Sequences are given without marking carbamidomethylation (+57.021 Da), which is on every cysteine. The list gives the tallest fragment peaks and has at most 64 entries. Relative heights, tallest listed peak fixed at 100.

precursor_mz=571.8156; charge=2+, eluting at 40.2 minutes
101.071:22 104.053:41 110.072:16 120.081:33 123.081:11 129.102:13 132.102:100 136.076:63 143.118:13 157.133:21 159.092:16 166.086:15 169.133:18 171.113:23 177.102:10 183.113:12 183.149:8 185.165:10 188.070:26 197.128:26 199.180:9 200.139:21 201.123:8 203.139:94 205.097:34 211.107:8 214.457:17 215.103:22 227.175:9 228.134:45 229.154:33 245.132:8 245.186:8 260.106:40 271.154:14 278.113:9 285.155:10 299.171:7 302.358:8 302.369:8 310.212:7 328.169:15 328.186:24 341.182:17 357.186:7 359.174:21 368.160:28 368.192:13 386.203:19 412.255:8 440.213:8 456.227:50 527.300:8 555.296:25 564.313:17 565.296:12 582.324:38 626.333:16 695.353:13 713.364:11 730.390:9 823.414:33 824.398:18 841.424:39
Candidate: LNGTPVMQVAL
ID confidence: 99%
Alternatives: -
Modified residues: none | Calculated monoisotopic mass: 1141.6165 Da | Bonds covered: 8 of 10 | Taxon: Legionella pneumophila | Measured neutral mass: 1141.617 Da | Order not fixed by the main ion series: L1-N2, P5-V6
Peak identities:
101.071 22 imm Q
104.053 41 imm M
110.072 16 unknown
120.081 33 unknown
123.081 11 unknown
129.102 13 unknown
132.102 100 y1+
136.076 63 unknown
143.118 13 unknown
157.133 21 unknown
159.092 16 unknown
166.086 15 unknown
169.133 18 unknown
171.113 23 unknown
177.102 10 unknown
183.113 12 unknown
183.149 8 unknown
185.165 10 unknown
188.070 26 unknown
197.128 26 unknown
199.180 9 unknown
200.139 21 a2+
201.123 8 unknown
203.139 94 y2+
205.097 34 unknown
211.107 8 b2-NH3+
214.457 17 unknown
215.103 22 unknown
227.175 9 unknown
228.134 45 b2+
229.154 33 unknown
245.132 8 unknown
245.186 8 unknown
260.106 40 unknown
271.154 14 unknown
278.113 9 unknown
285.155 10 b3+
299.171 7 int. QVA
302.358 8 unknown
302.369 8 unknown
310.212 7 unknown
328.169 15 int. PVM
328.186 24 unknown
341.182 17 unknown
357.186 7 unknown
359.174 21 int. VMQ
368.160 28 unknown
368.192 13 b4-H2O+
386.203 19 b4+
412.255 8 y4-H2O+
440.213 8 unknown
456.227 50 int. PVMQ
527.300 8 unknown
555.296 25 int. PVMQV
564.313 17 b6-H2O+
565.296 12 b6-NH3+
582.324 38 b6+
626.333 16 int. PVMQVA
695.353 13 b7-H2O+
713.364 11 b7+
730.390 9 unknown
823.414 33 b8-H2O+
824.398 18 b8-NH3+
841.424 39 b8+

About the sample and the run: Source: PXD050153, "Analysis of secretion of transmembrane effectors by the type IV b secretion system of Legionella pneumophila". The sample under study is from Legionella pneumophila. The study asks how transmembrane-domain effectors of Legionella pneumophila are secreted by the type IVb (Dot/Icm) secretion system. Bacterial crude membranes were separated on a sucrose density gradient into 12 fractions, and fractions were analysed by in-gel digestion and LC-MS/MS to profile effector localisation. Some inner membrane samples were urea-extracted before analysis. Protein digestion was performed with trypsin. Instrument: Q Exactive; fragmentation: HCD.